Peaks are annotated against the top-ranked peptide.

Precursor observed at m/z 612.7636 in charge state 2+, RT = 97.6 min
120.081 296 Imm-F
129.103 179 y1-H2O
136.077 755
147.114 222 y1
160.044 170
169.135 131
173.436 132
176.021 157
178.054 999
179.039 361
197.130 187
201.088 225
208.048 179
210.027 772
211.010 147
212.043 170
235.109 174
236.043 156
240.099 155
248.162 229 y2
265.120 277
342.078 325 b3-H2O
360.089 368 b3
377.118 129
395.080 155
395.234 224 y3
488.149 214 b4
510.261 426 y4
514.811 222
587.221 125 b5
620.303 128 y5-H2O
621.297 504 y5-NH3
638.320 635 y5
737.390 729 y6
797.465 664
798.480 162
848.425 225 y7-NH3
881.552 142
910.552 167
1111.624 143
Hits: {"C(pyrocam)SEQVQDFTK": "70%"}

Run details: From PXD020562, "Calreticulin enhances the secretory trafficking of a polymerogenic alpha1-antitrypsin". Sampled organism(s): Homo sapiens. Experimental condition: strain: Huh7.5; material: hepatoma cells; treatment: transfected with eYFP-ATZ; extract: GFP-Trap pull-down of eYFP-ATZ. Digestion protease: trypsin. Fragmented by HCD.